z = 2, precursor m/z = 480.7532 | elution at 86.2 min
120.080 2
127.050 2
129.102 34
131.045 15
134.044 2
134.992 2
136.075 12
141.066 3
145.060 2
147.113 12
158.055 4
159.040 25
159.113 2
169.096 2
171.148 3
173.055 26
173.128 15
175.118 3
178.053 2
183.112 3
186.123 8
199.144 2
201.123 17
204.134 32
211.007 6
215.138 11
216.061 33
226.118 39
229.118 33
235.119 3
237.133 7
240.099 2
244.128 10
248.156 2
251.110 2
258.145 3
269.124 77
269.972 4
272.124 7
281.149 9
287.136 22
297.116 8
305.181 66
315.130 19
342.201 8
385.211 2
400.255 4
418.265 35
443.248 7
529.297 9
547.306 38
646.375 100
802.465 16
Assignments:
147.113	y1 +K
204.134	y2 +G
305.181	y3 +T
418.265	y4 +I
547.306	y5 +E
646.375	y6 +V
802.465	y8 +GV
159.040	b1 +(+43.01)-D
216.061	b2 +G
315.130	b3 +V
129.102	y1-H2O
186.123	y2-H2O
400.255	y4-H2O
201.123	y4-NH3(2+)
529.297	y5-H2O
297.116	b3-H2O
131.045	a1
287.136	a3
171.148	internal VV-CO
199.144	internal VV
215.138	internal IT
229.118	internal VE
342.201	internal VEI
443.248	internal VEIT
What it could be:
1. (+43.01)-DGVVEITGK (90%)
Modifications: carbamylation on the N-terminus; Elemental formula: C40H69N11O16; Theoretical neutral mass: 959.4924 Da; Error: -0.5 ppm; Explained intensity: 69%; Bond coverage: 8 of 8; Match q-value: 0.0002; From protein: Heat shock protein beta-1 (HSPB1, P04792); Species: Homo sapiens; Order not fixed by the main ion series: none

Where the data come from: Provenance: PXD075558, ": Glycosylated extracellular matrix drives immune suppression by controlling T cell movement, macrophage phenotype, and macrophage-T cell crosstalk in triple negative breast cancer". organism=Homo sapiens. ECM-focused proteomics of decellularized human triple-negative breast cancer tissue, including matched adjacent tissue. The proteins were cleaved with trypsin. Acquisition instrument: Q Exactive.